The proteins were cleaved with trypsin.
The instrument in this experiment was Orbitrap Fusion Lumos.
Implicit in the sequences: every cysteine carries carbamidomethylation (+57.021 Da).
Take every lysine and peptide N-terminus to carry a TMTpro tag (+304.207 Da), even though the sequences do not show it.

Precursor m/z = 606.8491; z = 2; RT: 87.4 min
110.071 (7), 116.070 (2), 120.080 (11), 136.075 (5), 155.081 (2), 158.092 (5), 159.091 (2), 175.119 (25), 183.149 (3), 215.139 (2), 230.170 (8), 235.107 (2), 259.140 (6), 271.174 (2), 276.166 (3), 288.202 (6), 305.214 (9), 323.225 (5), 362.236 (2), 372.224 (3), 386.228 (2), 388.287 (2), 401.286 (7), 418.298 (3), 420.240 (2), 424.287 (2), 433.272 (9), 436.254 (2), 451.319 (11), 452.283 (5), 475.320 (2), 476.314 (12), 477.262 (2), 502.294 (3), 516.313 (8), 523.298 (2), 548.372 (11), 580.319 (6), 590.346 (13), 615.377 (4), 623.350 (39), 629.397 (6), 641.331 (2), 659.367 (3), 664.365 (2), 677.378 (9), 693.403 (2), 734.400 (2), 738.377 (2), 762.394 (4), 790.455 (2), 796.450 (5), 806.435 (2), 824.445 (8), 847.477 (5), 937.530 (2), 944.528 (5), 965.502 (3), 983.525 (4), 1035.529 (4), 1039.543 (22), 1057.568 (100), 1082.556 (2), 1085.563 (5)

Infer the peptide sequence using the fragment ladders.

From precursor m/z 606.8491 and charge 2+, the neutral mass comes to 1211.684 Da.

The y-ion series, read from the C-terminus, with a start of 19.018 (water plus a proton):
y1 175.119: +156.101 = R
y2 276.166: +101.047 = T
y(n) 623.350: +347.184 = a gap, not read here
y(n) 738.377: +115.027 = D
Last y -> MH+ (whole peptide): 474.31 = a gap that may be A + V, or G + L/I, after taking off the terminal +304.21 (this step gives no order)

b-ion series, N-terminus onward, starting at 1.007 (a proton):
b1 362.236: +361.229 = G with the terminal +304.21
b2 475.320: +113.084 = L/I
b3 590.346: +115.026 = D
b4 677.378: +87.032 = S
b5 824.445: +147.067 = F
b6 937.530: +113.085 = L/I
How far from the last b ion to MH+ minus water? 257.15 = a gap that may be R + T (this step gives no order)

This spectrum was matched to GLDSFLTR, which has a computed mass of 1211.683 Da. The ladders do not distinguish L from I.

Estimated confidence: near certain, 99%
Identified fragments: 120.08 imm F; 158.09 y1-NH3; 175.12 y1; 259.14 y2-NH3; 276.17 y2; 305.21 intact tag; 362.24 b1; 372.22 y3-NH3; 475.32 b2; 590.35 b3; 623.35 y5; 659.37 b4-H2O; 677.38 b4; 738.38 y6; 796.45 a5; 806.44 b5-H2O; 824.45 b5; 937.53 b6